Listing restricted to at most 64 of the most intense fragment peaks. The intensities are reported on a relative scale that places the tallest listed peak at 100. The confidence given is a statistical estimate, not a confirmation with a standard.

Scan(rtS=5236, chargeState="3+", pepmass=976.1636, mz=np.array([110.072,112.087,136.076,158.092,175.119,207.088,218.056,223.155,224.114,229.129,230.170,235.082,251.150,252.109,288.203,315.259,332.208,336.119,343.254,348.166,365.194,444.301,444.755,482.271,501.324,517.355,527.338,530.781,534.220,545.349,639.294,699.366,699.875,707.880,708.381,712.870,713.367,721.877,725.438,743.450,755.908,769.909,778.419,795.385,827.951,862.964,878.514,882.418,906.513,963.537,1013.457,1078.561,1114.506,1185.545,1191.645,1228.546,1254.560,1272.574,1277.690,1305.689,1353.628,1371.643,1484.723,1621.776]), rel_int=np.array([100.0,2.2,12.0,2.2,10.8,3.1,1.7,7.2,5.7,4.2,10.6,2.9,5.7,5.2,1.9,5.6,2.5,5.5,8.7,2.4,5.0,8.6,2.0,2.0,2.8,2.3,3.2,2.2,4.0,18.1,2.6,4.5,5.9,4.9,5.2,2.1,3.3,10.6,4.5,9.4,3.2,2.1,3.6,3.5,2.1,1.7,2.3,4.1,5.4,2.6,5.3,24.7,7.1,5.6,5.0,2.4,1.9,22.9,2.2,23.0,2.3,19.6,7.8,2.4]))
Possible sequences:
* [TMT6plex]-LTTPTYGDLNHLVSATMSGVTTC[Methylthio]LR [99%]
Mods: a TMT 6/10/11-plex tag on the N-terminus and methylthio (MMTS) blocking on C23; Chemical formula: C122[13C]4H209N32[15N]O40S3; Precursor mass error: +3.0 ppm; Share of listed intensity explained: 89%; Neutral mass: 2925.469 Da
Peaks accounted for:
110.072 → imm H
112.087 → imm R-NH3
136.076 → imm Y
158.092 → y1-NH3
175.119 → y1
223.155 → internal-HL-CO
224.114 → internal-NH-CO
230.170 → cleaved tag
251.150 → internal-HL
252.109 → internal-NH
288.203 → y2
315.259 → a1
336.119 → internal-YGD
343.254 → b1
365.194 → internal-LNH
444.301 → b2
517.355 → a3
527.338 → b3-H2O
534.220 → internal-PTYGD
545.349 → b3
639.294 → y5
712.870 → b11-H2O 2+
713.367 → b11-NH3 2+
721.877 → b11 2+
725.438 → b5-H2O
743.450 → b5
769.909 → b12-NH3 2+
778.419 → b12 2+
795.385 → y7
827.951 → b13 2+
862.964 → b14-NH3 2+
878.514 → a6
882.418 → y8
906.513 → b6
963.537 → b7
1013.457 → y9
1078.561 → b8
1114.506 → y10
1185.545 → y11
1191.645 → b9
1254.560 → y12-H2O
1272.574 → y12
1277.690 → a10
1305.689 → b10
1353.628 → y13-H2O
1371.643 → y13
1484.723 → y14
1621.776 → y15

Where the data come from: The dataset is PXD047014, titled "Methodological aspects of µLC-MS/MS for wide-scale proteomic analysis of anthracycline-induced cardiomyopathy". This one is from Oryctolagus cuniculus. The sample: strain: New Zealand White; material: left ventricular myocardium; tmt channels: daunorubicin-treated and saline control, 3 animals each. Enzyme: trypsin. Precursors were fragmented using HCD; instrument: Q Exactive.